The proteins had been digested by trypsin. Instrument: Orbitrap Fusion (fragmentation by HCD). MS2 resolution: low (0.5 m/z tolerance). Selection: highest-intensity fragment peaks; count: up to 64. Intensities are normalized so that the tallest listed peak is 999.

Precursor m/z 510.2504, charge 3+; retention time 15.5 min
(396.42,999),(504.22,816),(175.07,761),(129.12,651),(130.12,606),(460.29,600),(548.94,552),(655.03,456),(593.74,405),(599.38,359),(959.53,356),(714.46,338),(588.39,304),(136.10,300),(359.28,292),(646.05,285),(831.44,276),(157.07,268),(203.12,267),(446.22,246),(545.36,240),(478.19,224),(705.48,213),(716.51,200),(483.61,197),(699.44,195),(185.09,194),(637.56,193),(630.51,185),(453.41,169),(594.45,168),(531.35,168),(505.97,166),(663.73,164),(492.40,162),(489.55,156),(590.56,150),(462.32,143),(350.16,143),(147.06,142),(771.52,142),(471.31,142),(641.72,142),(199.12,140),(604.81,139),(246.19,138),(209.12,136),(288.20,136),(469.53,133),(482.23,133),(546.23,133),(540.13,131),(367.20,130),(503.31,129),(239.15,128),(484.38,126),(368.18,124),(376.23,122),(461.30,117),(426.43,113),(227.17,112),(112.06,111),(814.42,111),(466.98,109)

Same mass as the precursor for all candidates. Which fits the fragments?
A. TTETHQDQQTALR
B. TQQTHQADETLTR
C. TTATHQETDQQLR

Best fit: A

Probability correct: 0.99
Peaks accounted for:
  504.22 p-H2O^3+
  175.07 y1
  460.29 y4
  548.94 y9^2+
  599.38 y10^2+
  959.53 y8
  714.46 y12^2+
  588.39 y5
  359.28 y3
  831.44 y7
  203.12 b2
  716.51 y6
  699.44 y6-NH3
  185.09 b2-H2O
  462.32 b8-H2O^2+
  471.31 b8^2+ or y8-H2O^2+
  288.20 y2
  461.30 y4 isotope
  814.42 y7-NH3